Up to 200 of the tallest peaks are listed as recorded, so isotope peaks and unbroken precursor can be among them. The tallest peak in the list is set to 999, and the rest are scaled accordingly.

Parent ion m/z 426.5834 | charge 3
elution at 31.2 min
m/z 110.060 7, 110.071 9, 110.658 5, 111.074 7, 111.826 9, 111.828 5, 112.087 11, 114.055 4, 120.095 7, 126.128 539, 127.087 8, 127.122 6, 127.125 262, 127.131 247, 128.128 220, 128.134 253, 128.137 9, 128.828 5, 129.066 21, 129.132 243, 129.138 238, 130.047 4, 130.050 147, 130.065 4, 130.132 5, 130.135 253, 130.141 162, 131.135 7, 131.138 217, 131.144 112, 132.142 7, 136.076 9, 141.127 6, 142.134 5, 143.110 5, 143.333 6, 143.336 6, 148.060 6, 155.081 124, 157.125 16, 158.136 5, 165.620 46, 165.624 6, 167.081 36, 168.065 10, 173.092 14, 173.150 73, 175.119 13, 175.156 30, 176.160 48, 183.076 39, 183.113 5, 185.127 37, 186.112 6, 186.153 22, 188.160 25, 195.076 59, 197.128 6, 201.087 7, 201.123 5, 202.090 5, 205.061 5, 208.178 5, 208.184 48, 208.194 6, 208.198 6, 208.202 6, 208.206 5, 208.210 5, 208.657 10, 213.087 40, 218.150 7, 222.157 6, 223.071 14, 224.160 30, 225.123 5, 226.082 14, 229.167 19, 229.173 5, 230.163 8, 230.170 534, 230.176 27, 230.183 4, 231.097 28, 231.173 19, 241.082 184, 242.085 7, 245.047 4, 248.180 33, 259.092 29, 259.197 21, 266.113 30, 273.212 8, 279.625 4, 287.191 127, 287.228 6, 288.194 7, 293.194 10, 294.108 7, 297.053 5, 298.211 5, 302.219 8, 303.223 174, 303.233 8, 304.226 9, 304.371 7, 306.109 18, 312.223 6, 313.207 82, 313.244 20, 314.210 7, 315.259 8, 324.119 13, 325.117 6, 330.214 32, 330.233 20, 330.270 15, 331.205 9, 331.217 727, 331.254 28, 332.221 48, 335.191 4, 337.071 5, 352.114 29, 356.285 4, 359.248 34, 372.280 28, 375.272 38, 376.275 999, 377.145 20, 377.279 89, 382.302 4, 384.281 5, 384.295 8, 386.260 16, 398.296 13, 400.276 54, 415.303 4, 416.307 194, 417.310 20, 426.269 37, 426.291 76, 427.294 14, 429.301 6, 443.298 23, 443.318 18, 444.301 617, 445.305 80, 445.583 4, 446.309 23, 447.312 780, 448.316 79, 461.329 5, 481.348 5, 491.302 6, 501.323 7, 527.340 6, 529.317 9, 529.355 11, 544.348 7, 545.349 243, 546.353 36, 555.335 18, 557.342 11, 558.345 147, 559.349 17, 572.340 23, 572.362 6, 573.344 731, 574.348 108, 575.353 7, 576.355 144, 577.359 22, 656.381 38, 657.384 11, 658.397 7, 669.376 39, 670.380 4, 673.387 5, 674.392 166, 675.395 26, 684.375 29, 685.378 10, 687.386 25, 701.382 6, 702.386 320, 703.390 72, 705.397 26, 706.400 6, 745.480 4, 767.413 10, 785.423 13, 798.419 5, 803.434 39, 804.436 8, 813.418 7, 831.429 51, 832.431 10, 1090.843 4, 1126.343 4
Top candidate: (+229.16)-TLEEEAK(+229.16)
Match confidence: near certain, 99%
Competing matches: none
Modifications: a TMT 6/10/11-plex tag on the N-terminus and a TMT 6/10/11-plex tag on K7 | Calculated monoisotopic mass: 1276.7280 Da | Error: +0.3 ppm | Explained intensity: 81% | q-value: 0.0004 | Protein match: Myosin-9 (MYH9, P35579) | Neutral mass: 1276.728 Da
Annotated peaks: 126.128 (tag reporter) | 127.122 (tag reporter) | 127.125 (tag reporter) | 127.131 (tag reporter) | 128.128 (tag reporter) | 128.134 (tag reporter) | 128.137 (tag reporter) | 129.132 (tag reporter) | 129.138 (tag reporter) | 130.132 (tag reporter) | 130.135 (tag reporter) | 130.141 (tag reporter) | 131.135 (tag reporter) | 131.138 (tag reporter) | 131.144 (tag reporter) | 132.142 (tag reporter 13C) | 173.092 (int. EA-CO) | 183.076 (int. EA-H2O) | 201.087 (int. EA) | 224.160 (y2^2) | 230.170 (whole tag) | 231.097 (int. EE-CO) | 241.082 (int. EE-H2O) | 242.085 (int. EE-H2O 13C) | 259.092 (int. EE) | 303.223 (a1) | 304.226 (a1 13C) | 331.217 (b1) | 332.221 (b1 13C) | 359.248 (y1-NH3) | 376.275 (y1) | 377.279 (y1 13C) | 416.307 (a2) | 417.310 (a2 13C) | 429.301 (y2-H2O) | 444.301 (b2) | 445.305 (b2 13C) | 446.309 (b2 13C2) | 447.312 (y2) | 448.316 (y2 13C) | 545.349 (a3) | 546.353 (a3 13C) | 555.335 (b3-H2O) | 558.345 (y3-H2O) | 559.349 (y3-H2O 13C) | 573.344 (b3) | 574.348 (b3 13C) | 575.353 (b3 13C2) | 576.355 (y3) | 577.359 (y3 13C) | 674.392 (a4) | 675.395 (a4 13C) | 684.375 (b4-H2O) | 685.378 (b4-H2O 13C) | 687.386 (y4-H2O) | 702.386 (b4) | 703.390 (b4 13C) | 705.397 (y4) | 706.400 (y4 13C) | 803.434 (a5) | 804.436 (a5 13C) | 813.418 (b5-H2O) | 831.429 (b5) | 832.431 (b5 13C)

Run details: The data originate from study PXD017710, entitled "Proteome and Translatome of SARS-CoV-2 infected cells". Organism: Homo sapiens. Conditions of this sample: run type: fraction series; material: cells; fraction: 1. Proteins were digested with trypsin. Setup: Q Exactive HF, HCD.